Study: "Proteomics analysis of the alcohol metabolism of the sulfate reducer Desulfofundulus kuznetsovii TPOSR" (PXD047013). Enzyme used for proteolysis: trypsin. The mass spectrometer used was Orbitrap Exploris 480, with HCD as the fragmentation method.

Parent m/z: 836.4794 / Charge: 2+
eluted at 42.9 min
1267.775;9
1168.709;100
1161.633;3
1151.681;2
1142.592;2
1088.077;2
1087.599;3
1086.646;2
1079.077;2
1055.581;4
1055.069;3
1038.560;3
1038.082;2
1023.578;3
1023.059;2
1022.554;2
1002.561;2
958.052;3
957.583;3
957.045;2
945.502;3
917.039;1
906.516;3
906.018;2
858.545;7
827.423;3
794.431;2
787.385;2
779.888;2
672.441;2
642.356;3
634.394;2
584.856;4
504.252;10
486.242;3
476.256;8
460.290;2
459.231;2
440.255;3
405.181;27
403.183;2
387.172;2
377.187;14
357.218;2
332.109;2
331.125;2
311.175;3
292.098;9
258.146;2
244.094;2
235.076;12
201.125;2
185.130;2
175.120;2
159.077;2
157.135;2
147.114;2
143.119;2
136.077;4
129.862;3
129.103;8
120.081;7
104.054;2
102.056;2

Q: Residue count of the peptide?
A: Residue count: 16.

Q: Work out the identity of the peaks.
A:
m/z 175.120: y(1) +R
m/z 460.290: y(4) +ATI
m/z 672.441: y(6) +IV
m/z 858.545: y(8) +SV
m/z 1168.709: y(11) +PNV
m/z 584.856: y(11)++
m/z 1267.775: y(12) +V
m/z 634.394: y(12)++
m/z 235.076: b(2) +M[+15.9949]S
m/z 292.098: b(3) +G
m/z 405.181: b(4) +L
m/z 504.252: b(5) +V
m/z 1151.681: y(11)-NH3
m/z 387.172: b(4)-H2O
m/z 440.255: b(5)-CH4SO
m/z 486.242: b(5)-H2O
m/z 377.187: a(4)
m/z 476.256: a(5)
m/z 258.146: int. SGL
m/z 311.175: int. VPN
m/z 357.218: int. SGLV
m/z 104.054: imm. M

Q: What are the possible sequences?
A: M[+15.9949]SGLVPNVSVIVATIR
ID confidence: very strong

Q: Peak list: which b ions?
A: b2, b3, b4 and b5.